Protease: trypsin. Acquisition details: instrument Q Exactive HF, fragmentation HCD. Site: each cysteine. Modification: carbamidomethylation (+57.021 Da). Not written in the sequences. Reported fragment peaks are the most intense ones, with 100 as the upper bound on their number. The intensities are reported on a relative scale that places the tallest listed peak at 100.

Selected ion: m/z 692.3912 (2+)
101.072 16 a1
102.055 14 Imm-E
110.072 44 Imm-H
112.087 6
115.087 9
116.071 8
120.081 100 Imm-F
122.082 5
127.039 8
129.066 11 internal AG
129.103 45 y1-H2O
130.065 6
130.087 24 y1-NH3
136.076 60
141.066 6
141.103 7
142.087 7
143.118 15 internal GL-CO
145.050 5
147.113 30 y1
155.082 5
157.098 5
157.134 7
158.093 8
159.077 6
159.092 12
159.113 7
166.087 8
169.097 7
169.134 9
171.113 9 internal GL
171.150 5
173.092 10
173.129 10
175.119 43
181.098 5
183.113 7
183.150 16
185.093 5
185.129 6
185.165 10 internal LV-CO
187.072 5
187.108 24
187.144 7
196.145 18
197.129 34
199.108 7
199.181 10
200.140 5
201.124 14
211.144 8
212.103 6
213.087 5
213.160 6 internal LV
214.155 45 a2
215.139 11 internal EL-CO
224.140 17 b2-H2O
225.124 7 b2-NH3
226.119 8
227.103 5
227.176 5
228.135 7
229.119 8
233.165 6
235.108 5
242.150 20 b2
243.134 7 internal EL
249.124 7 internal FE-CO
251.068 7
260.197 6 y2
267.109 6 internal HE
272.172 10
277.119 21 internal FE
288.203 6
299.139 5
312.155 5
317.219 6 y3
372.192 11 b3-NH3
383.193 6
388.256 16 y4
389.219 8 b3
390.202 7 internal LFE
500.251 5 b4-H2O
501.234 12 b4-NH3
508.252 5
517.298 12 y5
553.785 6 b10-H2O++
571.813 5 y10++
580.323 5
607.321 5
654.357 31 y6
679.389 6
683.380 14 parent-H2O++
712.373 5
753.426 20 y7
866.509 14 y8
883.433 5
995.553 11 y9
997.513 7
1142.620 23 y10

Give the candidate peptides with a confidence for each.
QLFELVHEAGLK
Conf.: near certain, 99%

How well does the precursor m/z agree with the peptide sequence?
Calculated m/z: 692.3852; error: +8.7 ppm.

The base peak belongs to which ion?
Peak m/z 120.081 -> Imm-F: the immonium ion of phenylalanine.

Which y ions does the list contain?
y1, y2, y3, y4, y5, y6, y7, y8, y9 and y10.

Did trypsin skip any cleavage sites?
None.